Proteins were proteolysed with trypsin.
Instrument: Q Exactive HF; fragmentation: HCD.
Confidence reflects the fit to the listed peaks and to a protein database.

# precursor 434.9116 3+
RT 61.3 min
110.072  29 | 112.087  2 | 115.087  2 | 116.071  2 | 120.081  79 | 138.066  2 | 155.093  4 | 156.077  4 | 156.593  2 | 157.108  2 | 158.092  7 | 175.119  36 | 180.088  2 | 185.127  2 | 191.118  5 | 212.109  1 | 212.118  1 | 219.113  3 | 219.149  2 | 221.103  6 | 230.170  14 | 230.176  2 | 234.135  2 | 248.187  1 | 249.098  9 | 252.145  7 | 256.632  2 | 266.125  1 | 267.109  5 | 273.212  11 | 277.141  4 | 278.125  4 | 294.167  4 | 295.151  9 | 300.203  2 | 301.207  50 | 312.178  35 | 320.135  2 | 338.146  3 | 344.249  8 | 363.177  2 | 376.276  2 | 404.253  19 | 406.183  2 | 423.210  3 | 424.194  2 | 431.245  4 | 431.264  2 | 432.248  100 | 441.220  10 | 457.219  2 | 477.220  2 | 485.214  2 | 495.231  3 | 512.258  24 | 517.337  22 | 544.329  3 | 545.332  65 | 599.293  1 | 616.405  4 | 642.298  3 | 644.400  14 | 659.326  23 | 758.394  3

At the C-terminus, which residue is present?
Arginine (R).

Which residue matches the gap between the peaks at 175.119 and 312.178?
The two peaks differ by 137.059; this matches histidine (H), residue mass 137.059.

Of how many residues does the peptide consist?
9 residues.

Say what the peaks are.
175.119 = y1+ | 312.178 = y2+ | 156.593 = y2++ | 441.220 = y3+ | 512.258 = y4+ | 256.632 = y4++ | 659.326 = y5+ | 758.394 = y6+ | 301.207 = b1+ | 432.248 = b2+ | 545.332 = b3+ | 644.400 = b4+ | 157.108 = y1-H2O+ | 158.092 = y1-NH3+ | 294.167 = y2-H2O+ | 295.151 = y2-NH3+ | 423.210 = y3-H2O+ | 424.194 = y3-NH3+ | 212.109 = y3-H2O++ | 495.231 = y4-NH3+ | 642.298 = y5-NH3+ | 273.212 = a1+ | 404.253 = a2+ | 517.337 = a3+ | 616.405 = a4+ | 191.118 = int FA-CO | 219.113 = int FA | 249.098 = int EH-H2O | 267.109 = int EH | 320.135 = int AEH-H2O | 338.146 = int AEH | 431.264 = int LVFA | 485.214 = int FAEH | 110.072 = imm(H) | 112.087 = imm(R-NH3) | 120.081 = imm(F) | 230.170 = cleaved tag

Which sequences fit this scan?
[+229.1629]-AMLVFAEHR
Estimated confidence: secure, 99%

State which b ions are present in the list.
b1, b2, b3 and b4.

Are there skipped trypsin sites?
There are none.

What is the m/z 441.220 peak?
What appears at m/z 441.220 is y3+, namely the last 3 residues (EHR), charge 1+.